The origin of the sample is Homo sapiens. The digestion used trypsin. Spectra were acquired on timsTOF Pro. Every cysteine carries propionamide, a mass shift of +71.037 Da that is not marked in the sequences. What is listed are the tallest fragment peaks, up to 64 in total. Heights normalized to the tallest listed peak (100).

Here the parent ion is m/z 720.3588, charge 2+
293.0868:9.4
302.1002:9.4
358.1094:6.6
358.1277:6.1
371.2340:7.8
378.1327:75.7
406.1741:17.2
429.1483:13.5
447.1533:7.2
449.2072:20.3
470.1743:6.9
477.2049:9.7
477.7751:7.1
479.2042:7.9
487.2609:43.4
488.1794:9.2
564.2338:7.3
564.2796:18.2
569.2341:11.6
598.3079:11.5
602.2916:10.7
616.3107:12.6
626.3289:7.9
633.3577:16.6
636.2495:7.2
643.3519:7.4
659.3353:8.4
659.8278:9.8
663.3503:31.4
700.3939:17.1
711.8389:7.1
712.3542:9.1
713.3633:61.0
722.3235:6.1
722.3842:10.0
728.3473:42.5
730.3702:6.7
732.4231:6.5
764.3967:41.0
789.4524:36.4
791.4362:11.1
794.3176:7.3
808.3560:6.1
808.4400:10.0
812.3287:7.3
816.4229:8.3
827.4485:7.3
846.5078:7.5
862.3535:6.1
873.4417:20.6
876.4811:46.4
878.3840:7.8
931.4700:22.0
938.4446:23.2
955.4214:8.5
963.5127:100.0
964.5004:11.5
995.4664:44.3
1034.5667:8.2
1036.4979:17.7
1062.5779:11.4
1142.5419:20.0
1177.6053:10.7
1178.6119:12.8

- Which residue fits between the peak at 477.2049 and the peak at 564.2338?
  The gap is 87.0289, which matches serine (S), residue mass 87.0320.

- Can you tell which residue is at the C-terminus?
  Lysine, i.e. K.

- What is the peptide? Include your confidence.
  FDDVSSGVSQLASK
How sure: 99%

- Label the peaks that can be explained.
  378.1327  b3
449.2072  a4
477.2049  b4
564.2338  b5
633.3577  y6
711.8389  prec-NH3^2
732.4231  y7
789.4524  y8
876.4811  y9
963.5127  y10
1062.5779  y11
1177.6053  y12
1178.6119  y12 13C